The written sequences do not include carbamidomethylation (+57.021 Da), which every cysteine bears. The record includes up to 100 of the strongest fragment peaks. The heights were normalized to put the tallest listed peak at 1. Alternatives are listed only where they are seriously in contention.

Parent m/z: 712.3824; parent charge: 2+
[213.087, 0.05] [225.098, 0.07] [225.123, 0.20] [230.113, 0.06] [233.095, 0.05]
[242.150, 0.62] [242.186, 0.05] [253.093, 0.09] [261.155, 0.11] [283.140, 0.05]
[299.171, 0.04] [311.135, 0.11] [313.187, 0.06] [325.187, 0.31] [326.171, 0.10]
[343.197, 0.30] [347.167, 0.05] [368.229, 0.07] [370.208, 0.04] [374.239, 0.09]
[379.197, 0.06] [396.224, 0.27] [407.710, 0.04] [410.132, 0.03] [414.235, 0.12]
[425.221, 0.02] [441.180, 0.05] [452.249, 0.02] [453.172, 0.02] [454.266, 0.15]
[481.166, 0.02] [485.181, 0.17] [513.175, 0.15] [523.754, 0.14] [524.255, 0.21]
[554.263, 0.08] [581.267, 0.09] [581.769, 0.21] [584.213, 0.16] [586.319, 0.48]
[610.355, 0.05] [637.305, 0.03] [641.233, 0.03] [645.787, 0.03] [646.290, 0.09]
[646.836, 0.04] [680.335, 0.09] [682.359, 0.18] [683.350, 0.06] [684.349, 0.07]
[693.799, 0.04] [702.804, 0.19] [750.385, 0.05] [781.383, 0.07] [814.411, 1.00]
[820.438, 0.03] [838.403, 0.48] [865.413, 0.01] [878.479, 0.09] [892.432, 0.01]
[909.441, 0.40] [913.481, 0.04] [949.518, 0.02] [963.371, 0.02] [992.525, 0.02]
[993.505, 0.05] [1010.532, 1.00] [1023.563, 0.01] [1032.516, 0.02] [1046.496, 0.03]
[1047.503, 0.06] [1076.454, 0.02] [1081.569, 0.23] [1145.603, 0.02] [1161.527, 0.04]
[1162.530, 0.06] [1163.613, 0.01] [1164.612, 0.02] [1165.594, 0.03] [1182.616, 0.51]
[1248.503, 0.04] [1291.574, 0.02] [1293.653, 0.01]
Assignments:
y_2: 261.155
y_3: 374.239
y_5: 586.319
y_7: 814.411
y_7++: 407.710
y_8: 913.481
y_9: 1010.532
y_10: 1081.569
y_11: 1182.616
b_2: 242.150
b_3: 343.197
b_4: 414.235
b_6: 610.355
b_11: 1163.613
y_9-H2O: 992.525
y_9-NH3: 993.505
y_11-H2O: 1164.612
y_11-NH3: 1165.594
y_12-NH3: 1293.653
y_12-H2O++: 646.836
b_2-NH3: 225.123
b_3-H2O: 325.187
b_3-NH3: 326.171
b_4-H2O: 396.224
b_8-H2O: 820.438
b_10-H2O: 1032.516
b_11-H2O: 1145.603
int PD: 213.087
int QT: 230.113
int LK: 242.186
int PVPM: 425.221
int PMPD: 441.180
int PDLK: 454.266
int PMPDL: 554.263
int PVPMPD: 637.305
int PMPDLK: 682.359
Rank 1: LQTAPVPMPDLKN
Assignment confidence: 99%
Other contenders: nothing close
Modifications: none | Elemental formula: C63H106N16O19S | Precursor mass error: -2.7 ppm | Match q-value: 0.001 | Organism: Homo sapiens

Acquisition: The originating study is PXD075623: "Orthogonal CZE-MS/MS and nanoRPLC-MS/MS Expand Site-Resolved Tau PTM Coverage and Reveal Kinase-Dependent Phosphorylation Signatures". Organism: Homo sapiens. Sample details: material: recombinant tau protein; treatment: GSK3β in vitro phosphorylation; tau isoform: 2N4R. Proteins were proteolysed with trypsin. Recorded with HCD fragmentation (instrument: Orbitrap Exploris 480).